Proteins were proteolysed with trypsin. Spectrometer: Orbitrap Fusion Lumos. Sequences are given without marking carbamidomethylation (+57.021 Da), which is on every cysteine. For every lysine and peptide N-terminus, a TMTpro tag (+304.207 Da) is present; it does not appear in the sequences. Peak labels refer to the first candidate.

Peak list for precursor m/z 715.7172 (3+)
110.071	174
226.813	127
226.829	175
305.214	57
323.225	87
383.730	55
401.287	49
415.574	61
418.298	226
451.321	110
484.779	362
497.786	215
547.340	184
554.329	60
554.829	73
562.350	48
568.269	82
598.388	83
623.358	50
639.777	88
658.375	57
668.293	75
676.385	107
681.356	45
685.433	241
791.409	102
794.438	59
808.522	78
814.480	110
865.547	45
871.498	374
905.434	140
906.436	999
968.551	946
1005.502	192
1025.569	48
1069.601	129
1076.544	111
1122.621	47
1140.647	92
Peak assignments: 305.214: cleaved tag, 401.287: y3, 418.298: b1, 484.779: y9^2, 547.340: b2, 568.269: internal-PGEGQV, 658.375: b3-H2O, 676.385: b3, 685.433: y6, 791.409: b4, 814.480: y7, 871.498: y8, 906.436: b5, 968.551: y9, 1005.502: b6, 1069.601: y10, 1076.544: b7, 1122.621: y11-H2O, 1140.647: y11
Sequence: LEEDDVATPGEGQVLLR (0.99)
Mass error: +0.6 ppm | Explained intensity: 70% | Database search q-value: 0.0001 | Measured neutral mass: 2144.130 Da | Order not shown by the fragments: G12-V14, L15-R17